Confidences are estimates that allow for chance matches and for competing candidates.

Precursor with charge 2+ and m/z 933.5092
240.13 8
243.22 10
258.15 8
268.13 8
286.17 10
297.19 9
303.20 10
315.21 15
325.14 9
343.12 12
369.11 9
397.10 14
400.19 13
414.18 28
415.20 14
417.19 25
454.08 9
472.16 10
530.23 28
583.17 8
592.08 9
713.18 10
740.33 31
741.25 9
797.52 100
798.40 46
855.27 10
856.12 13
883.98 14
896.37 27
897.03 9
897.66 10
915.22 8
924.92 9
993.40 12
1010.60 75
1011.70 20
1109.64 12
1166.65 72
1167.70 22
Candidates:
#1 VGN(deam)GLEEGVNVGPIINKR (prob. 0.55)
#2 another sequence or form (prob. 0.45)
Precursor neutral mass: 1865.004 Da
Assigned peaks:
286.17,y2-NH3
303.20,y2
400.19,y3-NH3
414.18,a5
417.19,y3
530.23,y4
740.33,y6
741.25,y6 isotope
797.52,y7
798.40,y7 isotope
883.98,y17^2+
896.37,y8
1010.60,y9
1011.70,y9 isotope
1109.64,y10
1166.65,y11
1167.70,y11 isotope

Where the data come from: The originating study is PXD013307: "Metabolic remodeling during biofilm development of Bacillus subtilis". Sample: Bacillus subtilis subsp. subtilis NCIB 3610 = ATCC 6051 = DSM 10. Experimental condition: strain: NCIB 3610; material: pellicle biofilm cells; time: 28 h. Enzymatic digestion was performed using trypsin. Precursors were fragmented using HCD. Fragment m/z values are accurate only to about 0.5.